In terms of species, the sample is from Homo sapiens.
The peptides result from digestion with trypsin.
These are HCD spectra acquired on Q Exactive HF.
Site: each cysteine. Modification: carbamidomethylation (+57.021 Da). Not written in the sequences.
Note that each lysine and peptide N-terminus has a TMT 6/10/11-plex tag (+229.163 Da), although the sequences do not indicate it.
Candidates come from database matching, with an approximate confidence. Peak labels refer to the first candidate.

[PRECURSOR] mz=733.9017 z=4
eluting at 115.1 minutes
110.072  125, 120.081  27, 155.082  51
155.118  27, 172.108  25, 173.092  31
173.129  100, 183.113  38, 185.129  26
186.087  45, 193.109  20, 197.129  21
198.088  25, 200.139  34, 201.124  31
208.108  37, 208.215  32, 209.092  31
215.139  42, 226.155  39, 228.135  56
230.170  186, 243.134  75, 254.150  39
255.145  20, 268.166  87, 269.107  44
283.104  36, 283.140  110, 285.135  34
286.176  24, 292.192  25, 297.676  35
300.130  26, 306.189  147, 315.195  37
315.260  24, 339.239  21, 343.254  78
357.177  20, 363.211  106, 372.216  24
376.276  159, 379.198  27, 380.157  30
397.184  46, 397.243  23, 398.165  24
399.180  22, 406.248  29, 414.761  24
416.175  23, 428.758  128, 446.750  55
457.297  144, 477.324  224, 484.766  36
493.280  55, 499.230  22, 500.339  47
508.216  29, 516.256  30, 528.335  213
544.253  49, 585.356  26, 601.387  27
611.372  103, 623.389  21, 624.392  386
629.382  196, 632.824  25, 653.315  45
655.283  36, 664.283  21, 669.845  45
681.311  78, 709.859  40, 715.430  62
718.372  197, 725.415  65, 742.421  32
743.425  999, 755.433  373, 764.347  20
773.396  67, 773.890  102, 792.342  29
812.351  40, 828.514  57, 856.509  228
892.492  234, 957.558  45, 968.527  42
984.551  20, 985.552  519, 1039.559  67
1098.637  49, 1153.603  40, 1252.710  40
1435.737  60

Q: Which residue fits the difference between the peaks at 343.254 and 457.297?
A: The peaks are 114.043 apart, matching asparagine (N) with residue mass 114.043.

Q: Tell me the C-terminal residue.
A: K, lysine.

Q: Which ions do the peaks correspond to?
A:
y1+ +K: 376.276
y2+ +T: 477.324
y3+ +F: 624.392
y4+ +M: 755.433
y5+ +H: 892.492
y5++: 446.750
y6+ +F: 1039.559
y7+ +N: 1153.603
y9++ +GQ: 669.845
y10+ +P: 1435.737
y10++: 718.372
b1+ +L: 343.254
b2+ +N: 457.297
b3+ +A: 528.335
b4+ +T: 629.382
b5+ +N: 743.425
b6+ +I: 856.509
b7+ +E: 985.552
b8+ +L: 1098.637
y8-NH3++: 632.824
y10-NH3++: 709.859
y11-H2O++: 773.396
y11-NH3++: 773.890
b4-H2O+: 611.372
b5-H2O+: 725.415
b7-NH3+: 968.527
b10-H2O+: 1252.710
a1+: 315.260
a3+: 500.339
a4+: 601.387
a5+: 715.430
a6+: 828.514
a7+: 957.558
int. PG: 155.082
int. AT: 173.092
int. TV-CO: 173.129
int. TV-H2O: 183.113
int. LA: 185.129
int. NA: 186.087
int. NI-CO: 200.139
int. TV: 201.124
int. IE-CO: 215.139
int. NI: 228.135
int. IE: 243.134
int. LAT-H2O: 268.166
int. HM: 269.107
int. QPG: 283.140
int. FH: 285.135
int. LAT: 286.176
int. GQN: 300.130
int. NIE: 357.177
int. PGQN: 397.184
int. NFH: 399.180
int. FHM: 416.175
int. PGQNF: 544.253
int. PGQNFH: 681.311
immonium H: 110.072
immonium F: 120.081
whole tag: 230.170

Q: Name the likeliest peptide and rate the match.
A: LNATNIELATVQPGQNFHMFTK
Chance of being right: 99%

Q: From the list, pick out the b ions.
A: b1, b2, b3, b4, b5, b6, b7 and b8.

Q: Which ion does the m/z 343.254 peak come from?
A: The signal at m/z 343.254 is annotated b1+: the first residue (L), charge 1+.

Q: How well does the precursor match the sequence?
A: Theoretical m/z 733.8993; mass error +3.2 ppm.

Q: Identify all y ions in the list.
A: y1, y2, y3, y4, y5, y6, y7, y9 and y10.